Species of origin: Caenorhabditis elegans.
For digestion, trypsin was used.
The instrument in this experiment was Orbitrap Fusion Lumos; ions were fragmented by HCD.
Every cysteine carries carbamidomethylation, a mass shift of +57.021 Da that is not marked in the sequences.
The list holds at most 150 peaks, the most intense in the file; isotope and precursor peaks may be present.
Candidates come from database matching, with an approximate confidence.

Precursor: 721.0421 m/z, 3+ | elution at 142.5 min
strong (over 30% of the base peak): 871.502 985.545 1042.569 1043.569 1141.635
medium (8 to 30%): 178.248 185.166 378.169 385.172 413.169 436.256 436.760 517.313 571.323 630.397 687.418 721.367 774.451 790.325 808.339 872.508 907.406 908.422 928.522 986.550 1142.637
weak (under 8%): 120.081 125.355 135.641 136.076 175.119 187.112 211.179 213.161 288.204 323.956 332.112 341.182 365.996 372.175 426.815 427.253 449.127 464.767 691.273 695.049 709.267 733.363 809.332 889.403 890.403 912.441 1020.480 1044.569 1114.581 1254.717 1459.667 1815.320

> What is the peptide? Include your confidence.
ESDVYDVVIVGGGPSGLSAAIR (prob. 99%)

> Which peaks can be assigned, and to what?
175.119 (y1), 288.204 (y2), 517.313 (y5), 630.397 (y6), 687.418 (y7), 774.451 (y8), 871.502 (y9), 436.256 (y9++), 928.522 (y10), 464.767 (y10++), 985.545 (y11), 1042.569 (y12), 1141.635 (y13), 571.323 (y13++), 1254.717 (y14), 332.112 (b3), 709.267 (b6), 808.339 (b7), 907.406 (b8), 1020.480 (b9), 427.253 (y9-H2O++), 413.169 (b4-H2O), 790.325 (b7-H2O), 889.403 (b8-H2O), 185.166 (internal VI-CO), 213.161 (internal VI), 378.169 (internal DVY), 136.076 (imm Y), 436.760 (y9++ 13C), 872.508 (y9 13C), 890.403 (b8-H2O 13C), 986.550 (y11 13C), 1043.569 (y12 13C), 1044.569 (y12 13C2), 1142.637 (y13 13C)

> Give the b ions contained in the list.
b3, b6, b7, b8 and b9.

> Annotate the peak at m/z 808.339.
That peak, m/z 808.339, is b7: the first 7 residues (ESDVYDV), charge 1+.

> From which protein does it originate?
Electron transfer flavoprotein-ubiquinone oxidoreductase, mitochondrial (let-721, Q11190), residues 47 to 68.

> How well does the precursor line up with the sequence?
Calc. m/z 721.0427, error -0.8 ppm.